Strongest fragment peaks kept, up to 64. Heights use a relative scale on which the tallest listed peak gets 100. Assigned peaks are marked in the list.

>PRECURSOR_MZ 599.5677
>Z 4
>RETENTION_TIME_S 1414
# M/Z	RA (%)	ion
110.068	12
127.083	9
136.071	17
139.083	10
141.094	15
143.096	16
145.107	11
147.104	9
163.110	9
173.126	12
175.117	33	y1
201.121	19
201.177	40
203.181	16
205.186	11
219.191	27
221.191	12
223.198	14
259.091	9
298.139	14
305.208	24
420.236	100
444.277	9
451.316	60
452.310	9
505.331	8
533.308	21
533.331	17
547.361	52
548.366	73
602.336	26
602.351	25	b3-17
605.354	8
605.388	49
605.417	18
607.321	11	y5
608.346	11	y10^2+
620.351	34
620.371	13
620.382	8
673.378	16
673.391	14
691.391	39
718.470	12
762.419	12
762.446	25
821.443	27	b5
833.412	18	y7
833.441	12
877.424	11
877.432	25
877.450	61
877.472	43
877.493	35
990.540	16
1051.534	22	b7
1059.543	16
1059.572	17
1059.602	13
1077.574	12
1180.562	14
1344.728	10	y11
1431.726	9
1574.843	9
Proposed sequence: [iTRAQ8plex]-RGTSDTEELRLPEGFEVR, fairly high
Elemental formula: C95[13C]7H167N30[15N]O35
Precursor mass error: -1.2 ppm
Intensity explained: 11%

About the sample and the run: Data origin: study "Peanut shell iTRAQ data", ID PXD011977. Source species: Arachis hypogaea. Recorded for this sample: run type: fraction series; material: shell; extract: high-pH reversed-phase peptide fraction; itraq channels: mixed treatment conditions. Enzyme used for proteolysis: trypsin. MS used: TripleTOF 5600.